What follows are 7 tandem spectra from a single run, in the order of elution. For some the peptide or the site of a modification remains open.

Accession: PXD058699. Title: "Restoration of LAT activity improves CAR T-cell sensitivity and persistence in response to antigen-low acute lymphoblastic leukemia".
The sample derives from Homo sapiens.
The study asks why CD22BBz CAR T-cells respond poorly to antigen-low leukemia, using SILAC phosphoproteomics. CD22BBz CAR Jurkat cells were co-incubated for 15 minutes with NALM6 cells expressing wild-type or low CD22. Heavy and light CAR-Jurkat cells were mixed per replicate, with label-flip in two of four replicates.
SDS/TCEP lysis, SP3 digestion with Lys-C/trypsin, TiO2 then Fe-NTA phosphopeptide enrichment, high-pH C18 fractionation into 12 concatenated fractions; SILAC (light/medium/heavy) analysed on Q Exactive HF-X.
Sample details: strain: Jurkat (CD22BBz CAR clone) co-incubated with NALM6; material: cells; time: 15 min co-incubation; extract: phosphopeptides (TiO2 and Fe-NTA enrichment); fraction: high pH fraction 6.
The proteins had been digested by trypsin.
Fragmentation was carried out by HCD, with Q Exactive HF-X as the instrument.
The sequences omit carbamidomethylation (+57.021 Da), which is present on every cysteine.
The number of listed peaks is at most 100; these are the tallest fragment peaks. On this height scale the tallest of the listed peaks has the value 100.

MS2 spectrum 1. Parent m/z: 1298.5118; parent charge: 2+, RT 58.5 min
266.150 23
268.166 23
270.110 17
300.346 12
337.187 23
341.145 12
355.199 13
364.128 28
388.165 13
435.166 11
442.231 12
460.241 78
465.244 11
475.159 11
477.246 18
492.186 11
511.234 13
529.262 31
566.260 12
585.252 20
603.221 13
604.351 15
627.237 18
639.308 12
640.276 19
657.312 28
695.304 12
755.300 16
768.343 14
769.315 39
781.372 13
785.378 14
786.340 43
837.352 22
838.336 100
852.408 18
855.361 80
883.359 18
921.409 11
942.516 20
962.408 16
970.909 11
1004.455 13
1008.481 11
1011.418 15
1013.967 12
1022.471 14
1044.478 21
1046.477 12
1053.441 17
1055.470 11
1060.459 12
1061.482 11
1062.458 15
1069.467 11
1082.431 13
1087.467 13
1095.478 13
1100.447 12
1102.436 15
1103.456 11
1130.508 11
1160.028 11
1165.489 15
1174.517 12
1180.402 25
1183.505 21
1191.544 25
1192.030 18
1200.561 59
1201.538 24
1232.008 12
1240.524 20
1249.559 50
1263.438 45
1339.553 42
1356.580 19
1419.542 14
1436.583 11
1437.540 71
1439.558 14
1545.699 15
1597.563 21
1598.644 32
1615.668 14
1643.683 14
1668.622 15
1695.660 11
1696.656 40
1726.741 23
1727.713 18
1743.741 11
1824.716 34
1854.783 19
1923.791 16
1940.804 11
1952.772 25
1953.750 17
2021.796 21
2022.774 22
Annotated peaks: 460.241 -> y5, 627.237 -> y6, 755.300 -> y7, 883.359 -> y8, 1643.683 -> y15, 786.340 -> b7, 442.231 -> y5-H2O, 529.262 -> y6-H3PO4, 785.378 -> y8-H3PO4, 1044.478 -> y10-H3PO4, 1200.561 -> y12-H3PO4, 1545.699 -> y15-H3PO4, 640.276 -> b6-NH3, 769.315 -> b7-NH3, 855.361 -> b8-H3PO4, 1180.402 -> b10-NH3, 1356.580 -> b13-H3PO4, 1437.540 -> b13-NH3, 1597.563 -> b14-NH3, 1695.660 -> b15-H2O, 1743.741 -> b16-H3PO4, 1952.772 -> b17-NH3, 268.166 -> PVA internal, 355.199 -> PVAS internal, 364.128 -> S(+79.97)PV internal, 388.165 -> CVQ internal, 435.166 -> S(+79.97)PVA internal, 492.186 -> QS(+79.97)PV internal
Best hit: QGADREES(+79.97)PM(+15.99)TGVCVQQS(+79.97)PVASS
Est. probability: 0.90
Chemical formula: C96H160N30O46P2S2; Order not shown by the fragments: Q1-E7, P9-V15, P19-S23

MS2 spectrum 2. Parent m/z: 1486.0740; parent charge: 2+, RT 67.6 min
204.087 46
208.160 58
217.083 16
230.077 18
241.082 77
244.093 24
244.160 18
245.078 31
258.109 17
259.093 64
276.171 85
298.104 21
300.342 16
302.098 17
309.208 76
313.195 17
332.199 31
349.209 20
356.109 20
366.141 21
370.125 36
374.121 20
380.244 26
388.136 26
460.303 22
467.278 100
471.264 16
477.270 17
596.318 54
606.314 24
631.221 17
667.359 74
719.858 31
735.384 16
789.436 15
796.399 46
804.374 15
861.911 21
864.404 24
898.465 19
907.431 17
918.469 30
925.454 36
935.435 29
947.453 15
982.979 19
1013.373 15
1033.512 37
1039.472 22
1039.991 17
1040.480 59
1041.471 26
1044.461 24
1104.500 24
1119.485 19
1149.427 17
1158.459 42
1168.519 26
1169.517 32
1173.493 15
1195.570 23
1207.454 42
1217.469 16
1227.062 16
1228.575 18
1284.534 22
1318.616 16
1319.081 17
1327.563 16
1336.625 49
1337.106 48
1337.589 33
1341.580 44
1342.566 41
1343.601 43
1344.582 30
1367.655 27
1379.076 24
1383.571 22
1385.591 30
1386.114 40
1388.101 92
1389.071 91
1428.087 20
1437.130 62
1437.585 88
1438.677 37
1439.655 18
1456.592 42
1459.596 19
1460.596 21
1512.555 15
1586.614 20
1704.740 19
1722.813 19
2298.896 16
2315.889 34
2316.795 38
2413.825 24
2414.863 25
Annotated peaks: 349.209 -> y3, 477.270 -> y4, 606.314 -> y5, 864.404 -> y7, 935.435 -> y8, 1217.469 -> y10, 332.199 -> b3, 898.465 -> b8, 1228.575 -> b11, 1343.601 -> b12, 1119.485 -> y10-H3PO4, 2316.795 -> y20-H3PO4, 2413.825 -> y21-H3PO4, 1207.454 -> y21-H3PO4(2+)
Best hit: ALFKPPEDSQDDES(+79.97)DS(+79.97)DAEEEQTTK
Est. probability: 0.90
Chemical formula: C115H177N29O59P2; Order not shown by the fragments: A1-F3, K4-D8, S9-D11, E13-D15, S16-D17, T23-K25

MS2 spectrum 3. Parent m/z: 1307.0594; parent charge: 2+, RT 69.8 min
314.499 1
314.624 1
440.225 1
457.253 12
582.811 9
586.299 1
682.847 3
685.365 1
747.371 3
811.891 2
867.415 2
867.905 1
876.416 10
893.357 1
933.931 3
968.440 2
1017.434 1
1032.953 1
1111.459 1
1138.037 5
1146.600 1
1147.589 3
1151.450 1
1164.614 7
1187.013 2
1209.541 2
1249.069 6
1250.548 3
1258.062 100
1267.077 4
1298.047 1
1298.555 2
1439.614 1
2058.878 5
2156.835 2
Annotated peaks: 457.253 -> y4, 586.299 -> y5, 685.365 -> y6, 1164.614 -> y10, 682.847 -> y12(2+), 747.371 -> y13(2+), 811.891 -> y14(2+), 876.416 -> y15(2+), 933.931 -> y16(2+), 1017.434 -> y17(2+), 1187.013 -> y20(2+), 2156.835 -> b18, 440.225 -> y4-NH3, 1146.600 -> y10-H2O, 1147.589 -> y10-NH3, 867.415 -> y15-H2O(2+), 867.905 -> y15-NH3(2+), 968.440 -> y17-H3PO4(2+), 1032.953 -> y18-H3PO4(2+), 1138.037 -> y20-H3PO4(2+), 893.357 -> b8-H3PO4, 1151.450 -> b10-H3PO4, 2058.878 -> b18-H3PO4, 1258.062 -> precursor-H3PO4(2+), 1298.047 -> precursor-H2O(2+), 1298.555 -> precursor-NH3(2+)
Best hit: (-17.03)-QEPIES(+79.97)DEEEAEPPREVEPGQR
Est. probability: 0.99
Chemical formula: C105H162N29O47P; Order not shown by the fragments: Q1-E2, P3-E5, A11-E12, P13-E16, P19-R22

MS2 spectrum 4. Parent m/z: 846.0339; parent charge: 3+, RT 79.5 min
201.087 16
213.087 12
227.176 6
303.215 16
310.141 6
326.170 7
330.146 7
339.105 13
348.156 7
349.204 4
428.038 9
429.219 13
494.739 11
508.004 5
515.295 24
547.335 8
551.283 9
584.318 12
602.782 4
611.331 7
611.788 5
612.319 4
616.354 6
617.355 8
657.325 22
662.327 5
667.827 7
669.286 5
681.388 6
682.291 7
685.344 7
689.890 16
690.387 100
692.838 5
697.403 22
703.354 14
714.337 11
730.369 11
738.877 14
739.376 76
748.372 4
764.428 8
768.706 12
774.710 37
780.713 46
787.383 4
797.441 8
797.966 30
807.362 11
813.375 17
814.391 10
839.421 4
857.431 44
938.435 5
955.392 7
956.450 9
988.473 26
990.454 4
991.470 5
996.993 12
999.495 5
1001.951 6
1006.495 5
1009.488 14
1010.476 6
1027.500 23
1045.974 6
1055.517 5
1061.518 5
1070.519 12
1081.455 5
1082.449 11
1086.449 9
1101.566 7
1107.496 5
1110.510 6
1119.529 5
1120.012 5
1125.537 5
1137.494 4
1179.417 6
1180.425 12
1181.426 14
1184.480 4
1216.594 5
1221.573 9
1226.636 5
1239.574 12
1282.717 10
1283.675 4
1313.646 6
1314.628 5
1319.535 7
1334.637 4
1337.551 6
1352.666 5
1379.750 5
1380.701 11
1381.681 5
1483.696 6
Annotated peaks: 303.215 -> y2, 515.295 -> y4, 682.291 -> y5, 1086.449 -> y8, 201.087 -> b2, 348.156 -> b3, 703.354 -> b6, 1337.551 -> b12, 669.286 -> b12(2+), 584.318 -> y5-H3PO4, 697.403 -> y6-H3PO4, 349.204 -> y6-H3PO4(2+), 857.431 -> y7-H3PO4, 429.219 -> y7-H3PO4(2+), 988.473 -> y8-H3PO4, 494.739 -> y8-H3PO4(2+), 1101.566 -> y9-H3PO4, 551.283 -> y9-H3PO4(2+), 1216.594 -> y10-H3PO4, 1313.646 -> y11-H3PO4, 657.325 -> y11-H3PO4(2+), 692.838 -> y12-H3PO4(2+), 1045.974 -> y18-H3PO4(2+), 330.146 -> b3-H2O, 685.344 -> b6-H2O, 1027.500 -> b10-H3PO4, 1239.574 -> b12-H3PO4, 1319.535 -> b12-H2O, 1352.666 -> b13-H3PO4, 1483.696 -> b14-H3PO4, 813.375 -> precursor-H3PO4(3+), 326.170 -> PDL internal
Best hit: EAFAQRPSS(+79.97)APDLMCLS(+79.97)PDRK
Est. probability: 0.65
Also possible: EAFAQRPS(+79.97)SAPDLMCLS(+79.97)PDRK 0.35
These differ only in where the modification sits.

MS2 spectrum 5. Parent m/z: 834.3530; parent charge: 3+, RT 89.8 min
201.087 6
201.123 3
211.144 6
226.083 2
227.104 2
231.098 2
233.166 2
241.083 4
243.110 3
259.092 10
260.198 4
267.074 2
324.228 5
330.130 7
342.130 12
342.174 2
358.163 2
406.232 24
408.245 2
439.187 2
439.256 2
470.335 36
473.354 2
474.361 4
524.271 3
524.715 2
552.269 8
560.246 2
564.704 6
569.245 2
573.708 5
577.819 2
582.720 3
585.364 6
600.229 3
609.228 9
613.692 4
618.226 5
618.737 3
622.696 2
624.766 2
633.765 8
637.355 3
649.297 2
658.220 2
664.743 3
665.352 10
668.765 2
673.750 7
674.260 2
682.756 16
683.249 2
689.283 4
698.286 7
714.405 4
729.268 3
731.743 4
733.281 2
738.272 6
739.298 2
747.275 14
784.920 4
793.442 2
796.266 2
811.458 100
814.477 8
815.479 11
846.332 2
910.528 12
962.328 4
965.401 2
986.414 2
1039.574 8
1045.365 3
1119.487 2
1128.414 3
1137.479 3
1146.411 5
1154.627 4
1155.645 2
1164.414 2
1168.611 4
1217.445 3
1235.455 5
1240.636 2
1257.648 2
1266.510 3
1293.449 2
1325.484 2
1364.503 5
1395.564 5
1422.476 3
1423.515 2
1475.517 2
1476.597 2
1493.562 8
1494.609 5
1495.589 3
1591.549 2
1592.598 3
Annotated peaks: 260.198 -> y2, 470.335 -> y4, 585.364 -> y5, 714.405 -> y6, 811.458 -> y7, 406.232 -> y7(2+), 910.528 -> y8, 1039.574 -> y9, 1168.611 -> y10, 267.074 -> b2, 731.743 -> b13(2+), 796.266 -> b14(2+), 793.442 -> y7-H2O, 962.328 -> b9-H3PO4, 1164.414 -> b11-H3PO4, 582.720 -> b11-H3PO4(2+), 622.696 -> b11-H2O(2+), 1235.455 -> b12-H3PO4, 658.220 -> b12-H2O(2+), 1364.503 -> b13-H3PO4, 682.756 -> b13-H3PO4(2+), 747.275 -> b14-H3PO4(2+), 201.087 -> AE internal, 211.144 -> PL internal, 227.104 -> PE internal, 231.098 -> TE internal, 241.083 -> EE-H2O internal, 259.092 -> EE internal, 324.228 -> PLL internal, 330.130 -> AEE internal, 342.130 -> PED internal, 358.163 -> EEV internal, 439.187 -> PEDP internal, 439.256 -> DPLL internal, 552.269 -> PEDPL internal, 665.352 -> PEDPLL internal
Best hit: VS(+79.97)GDS(+79.97)SHTETTAEEVPEDPLLK
Est. probability: 0.20
Also possible: VS(+79.97)GDSS(+79.97)HTETTAEEVPEDPLLK 0.20; VS(+79.97)GDSSHT(+79.97)ETTAEEVPEDPLLK 0.10; VSGDS(+79.97)S(+79.97)HTETTAEEVPEDPLLK 0.10
These differ only in where the modification sits.

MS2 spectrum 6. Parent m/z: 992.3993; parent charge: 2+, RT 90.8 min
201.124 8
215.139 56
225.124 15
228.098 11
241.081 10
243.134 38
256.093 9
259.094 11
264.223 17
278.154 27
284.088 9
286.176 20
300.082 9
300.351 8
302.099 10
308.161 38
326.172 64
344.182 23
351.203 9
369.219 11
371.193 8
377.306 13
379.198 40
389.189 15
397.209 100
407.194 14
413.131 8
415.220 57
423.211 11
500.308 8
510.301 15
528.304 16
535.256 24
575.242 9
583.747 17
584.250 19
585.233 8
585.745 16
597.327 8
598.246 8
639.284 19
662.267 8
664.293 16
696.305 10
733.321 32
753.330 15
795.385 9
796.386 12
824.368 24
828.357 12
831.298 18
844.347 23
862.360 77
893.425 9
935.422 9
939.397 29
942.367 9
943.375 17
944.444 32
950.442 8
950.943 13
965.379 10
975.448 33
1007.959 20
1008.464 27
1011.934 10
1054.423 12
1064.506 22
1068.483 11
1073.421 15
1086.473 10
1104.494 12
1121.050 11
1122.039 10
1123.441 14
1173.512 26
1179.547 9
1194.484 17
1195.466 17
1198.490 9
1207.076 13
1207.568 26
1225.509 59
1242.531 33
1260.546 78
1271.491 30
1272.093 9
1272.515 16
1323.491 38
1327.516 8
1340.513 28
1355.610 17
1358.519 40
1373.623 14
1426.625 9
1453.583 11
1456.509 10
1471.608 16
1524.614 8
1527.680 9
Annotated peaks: 278.154 -> y2, 407.194 -> y3, 535.256 -> y4, 664.293 -> y5, 831.298 -> y6, 1073.421 -> y8, 1456.509 -> y11, 243.134 -> b2, 344.182 -> b3, 415.220 -> b4, 528.304 -> b5, 389.189 -> y3-H2O, 733.321 -> y6-H3PO4, 862.360 -> y7-H3PO4, 975.448 -> y8-H3PO4, 1104.494 -> y9-H3PO4, 1271.491 -> y10-H3PO4, 1358.519 -> y11-H3PO4, 1471.608 -> y12-H3PO4, 225.124 -> b2-H2O, 326.172 -> b3-H2O, 397.209 -> b4-H2O, 597.327 -> b6-H2O, 215.139 -> a2, 500.308 -> a5, 286.176 -> ITA internal
Best hit: EITALSS(+79.97)EIES(+79.97)EQEMK
Est. probability: 0.85
Also possible: EITALS(+79.97)SEIES(+79.97)EQEMK 0.15
These differ only in where the modification sits.
Chemical formula: C75H128N18O38P2S; Order not shown by the fragments: E1-I2, S6-E8, I9-E10, M15-K16

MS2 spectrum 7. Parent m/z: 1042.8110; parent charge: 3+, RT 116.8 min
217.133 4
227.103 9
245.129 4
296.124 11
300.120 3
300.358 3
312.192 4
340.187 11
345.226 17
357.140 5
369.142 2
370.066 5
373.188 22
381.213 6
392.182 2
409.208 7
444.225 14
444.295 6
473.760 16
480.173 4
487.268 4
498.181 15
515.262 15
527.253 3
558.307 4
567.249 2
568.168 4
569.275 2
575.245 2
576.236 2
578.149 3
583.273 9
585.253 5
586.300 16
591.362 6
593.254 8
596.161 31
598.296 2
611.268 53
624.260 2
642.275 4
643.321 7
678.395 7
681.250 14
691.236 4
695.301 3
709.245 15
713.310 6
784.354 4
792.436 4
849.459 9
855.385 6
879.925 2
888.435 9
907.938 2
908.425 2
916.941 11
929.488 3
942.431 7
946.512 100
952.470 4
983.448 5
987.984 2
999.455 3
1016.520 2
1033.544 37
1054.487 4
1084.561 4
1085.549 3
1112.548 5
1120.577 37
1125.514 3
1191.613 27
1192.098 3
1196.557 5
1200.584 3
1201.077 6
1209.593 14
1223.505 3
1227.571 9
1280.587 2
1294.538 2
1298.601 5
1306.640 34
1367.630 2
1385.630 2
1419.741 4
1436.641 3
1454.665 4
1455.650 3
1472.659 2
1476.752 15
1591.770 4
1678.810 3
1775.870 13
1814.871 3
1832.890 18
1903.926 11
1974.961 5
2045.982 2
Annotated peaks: 345.226 -> y3, 444.295 -> y4, 591.362 -> y5, 678.395 -> y6, 792.436 -> y7, 849.459 -> y8, 946.512 -> y9, 473.760 -> y9(2+), 1033.544 -> y10, 1120.577 -> y11, 1191.613 -> y12, 1306.640 -> y13, 1419.741 -> y14, 1476.752 -> y15, 1591.770 -> y16, 1678.810 -> y17, 1775.870 -> y18, 888.435 -> y18(2+), 1832.890 -> y19, 916.941 -> y19(2+), 1903.926 -> y20, 952.470 -> y20(2+), 1974.961 -> y21, 987.984 -> y21(2+), 2045.982 -> y22, 1209.593 -> y25(2+), 370.066 -> b3, 596.161 -> b5, 709.245 -> b6, 1223.505 -> b11, 1294.538 -> b12, 929.488 -> y9-NH3, 1016.520 -> y10-NH3, 879.925 -> y18-NH3(2+), 1814.871 -> y19-H2O, 907.938 -> y19-H2O(2+), 908.425 -> y19-NH3(2+), 1200.584 -> y25-H2O(2+), 1201.077 -> y25-NH3(2+), 369.142 -> b4-H3PO4, 498.181 -> b5-H3PO4, 578.149 -> b5-H2O, 611.268 -> b6-H3PO4, 691.236 -> b6-H2O, 855.385 -> b8-H3PO4, 983.448 -> b9-H3PO4, 1054.487 -> b10-H3PO4, 1125.514 -> b11-H3PO4, 1196.557 -> b12-H3PO4, 568.168 -> a5, 681.250 -> a6, 217.133 -> PF-CO internal, 227.103 -> PE internal, 245.129 -> PF internal, 300.120 -> PSD internal, 340.187 -> PEI internal, 357.140 -> GPSD internal, 373.188 -> PFQ internal, 444.225 -> PFQA internal, 515.262 -> PFQAA internal, 585.253 -> PSDGLD internal, 586.300 -> PFQAAA internal
Best hit: SDS(+79.97)PEIPFQAAAGPSDGLDASSPGNSFVGLR
Est. probability: 0.85
Also possible: S(+79.97)DSPEIPFQAAAGPSDGLDASSPGNSFVGLR 0.15
These differ only in where the modification sits.
Chemical formula: C131H201N36O51P; Order not shown by the fragments: S1-S3, P4-E5, P7-Q9, G29-R31